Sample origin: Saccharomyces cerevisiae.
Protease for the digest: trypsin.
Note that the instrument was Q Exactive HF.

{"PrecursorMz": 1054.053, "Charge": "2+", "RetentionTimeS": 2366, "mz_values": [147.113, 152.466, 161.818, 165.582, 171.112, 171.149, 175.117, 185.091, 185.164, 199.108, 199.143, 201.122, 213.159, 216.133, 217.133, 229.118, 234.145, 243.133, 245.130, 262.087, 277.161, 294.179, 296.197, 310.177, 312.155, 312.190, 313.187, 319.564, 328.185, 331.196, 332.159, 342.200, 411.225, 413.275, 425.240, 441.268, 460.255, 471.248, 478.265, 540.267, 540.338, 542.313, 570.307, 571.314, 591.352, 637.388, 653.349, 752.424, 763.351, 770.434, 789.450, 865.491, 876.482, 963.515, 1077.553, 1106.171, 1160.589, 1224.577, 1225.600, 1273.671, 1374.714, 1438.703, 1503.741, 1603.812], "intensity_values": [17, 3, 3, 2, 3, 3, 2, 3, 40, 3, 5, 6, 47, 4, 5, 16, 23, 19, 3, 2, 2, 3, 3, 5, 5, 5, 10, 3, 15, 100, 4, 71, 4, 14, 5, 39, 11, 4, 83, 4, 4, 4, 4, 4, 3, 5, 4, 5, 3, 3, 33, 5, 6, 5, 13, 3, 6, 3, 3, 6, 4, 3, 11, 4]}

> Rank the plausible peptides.
VLEVVETLM(+15.99)NSSPTIFPSK
Probability correct: 99%

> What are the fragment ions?
- 147.113: y1
- 171.112: internal-PT-CO
- 171.149: internal-VV-CO
- 185.091: internal-SP
- 185.164: a2
- 199.108: internal-PT
- 199.143: internal-VV
- 201.122: internal-EV-CO
- 213.159: b2
- 216.133: y2-H2O
- 217.133: internal-FP-CO
- 229.118: internal-EV
- 234.145: y2
- 243.133: internal-LE
- 245.130: internal-FP
- 262.087: internal-M(+15.99)N
- 294.179: internal-PTI-H2O
- 310.177: internal-EVV-H2O
- 312.190: internal-PTI
- 313.187: y3-H2O
- 328.185: internal-EVV
- 331.196: y3
- 332.159: internal-FPS
- 342.200: b3
- 413.275: a4
- 441.268: b4
- 460.255: y4-H2O
- 478.265: y4
- 540.338: b5
- 591.352: y5
- 752.424: b7-H2O
- 770.434: b7
- 789.450: y7
- 865.491: b8-H2O
- 876.482: y8
- 963.515: y9
- 1077.553: y10
- 1160.589: y11-CH4SO
- 1224.577: y11
- 1273.671: y12-CH4SO
- 1374.714: y13-CH4SO
- 1438.703: y13

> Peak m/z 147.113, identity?
That peak, m/z 147.113, is y1: the last residue (K), charge 1+.

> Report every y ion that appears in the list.
y1, y2, y3, y4, y5, y7, y8, y9, y10, y11 and y13.

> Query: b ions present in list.
b2, b3, b4, b5 and b7.

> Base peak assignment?
That peak, m/z 331.196, is y3: the last 3 residues (PSK), charge 1+.